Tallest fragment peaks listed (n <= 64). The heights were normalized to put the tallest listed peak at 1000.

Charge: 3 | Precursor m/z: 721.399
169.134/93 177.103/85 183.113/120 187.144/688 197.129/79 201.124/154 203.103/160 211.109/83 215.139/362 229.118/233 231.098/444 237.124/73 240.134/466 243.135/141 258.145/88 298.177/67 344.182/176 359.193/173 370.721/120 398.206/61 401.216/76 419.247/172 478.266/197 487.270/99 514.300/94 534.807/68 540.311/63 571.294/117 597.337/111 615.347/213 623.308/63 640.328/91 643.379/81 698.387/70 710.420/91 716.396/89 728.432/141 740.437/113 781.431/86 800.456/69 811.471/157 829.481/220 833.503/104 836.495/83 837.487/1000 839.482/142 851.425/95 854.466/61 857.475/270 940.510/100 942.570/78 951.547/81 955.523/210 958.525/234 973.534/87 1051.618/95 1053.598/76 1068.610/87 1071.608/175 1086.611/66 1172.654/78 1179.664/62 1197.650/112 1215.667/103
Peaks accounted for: 837.487 -> y7 | 231.098 -> b2 | 344.182 -> b3 | 419.247 -> y7++ | 203.103 -> a2 | 370.721 -> y6++ | 740.437 -> y6 | 1051.618 -> y9 | 640.328 -> int PVTENV | 643.379 -> y5 | 298.177 -> int PVT
Call: TELPVTENVQTIPPPYVVR(+10)
ID confidence: 0.90
Mods: a heavy SILAC label on R19
Formula: C92[13C]6H158N20[15N]4O30
Protein match: BRISC and BRCA1-A complex member 1 (BABAM1, Q9NWV8)
Protein positions: 194-212
Protein's organism: Homo sapiens
Precursor neutral mass: 2161.175 Da
Residues the ladder does not order: T1-E2, P4-Q10, T11-I12, P15-R19

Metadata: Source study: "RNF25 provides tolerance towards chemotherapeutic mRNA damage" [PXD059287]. Sample species: Homo sapiens. Conditions of this sample: strain: HAP1; material: cells; dose: 5 µM; time: 4 hours; extract: diGly (ubiquitin remnant) peptide enrichment. Digest: trypsin. Spectra were acquired by HCD fragmentation; the instrument was Q Exactive Plus.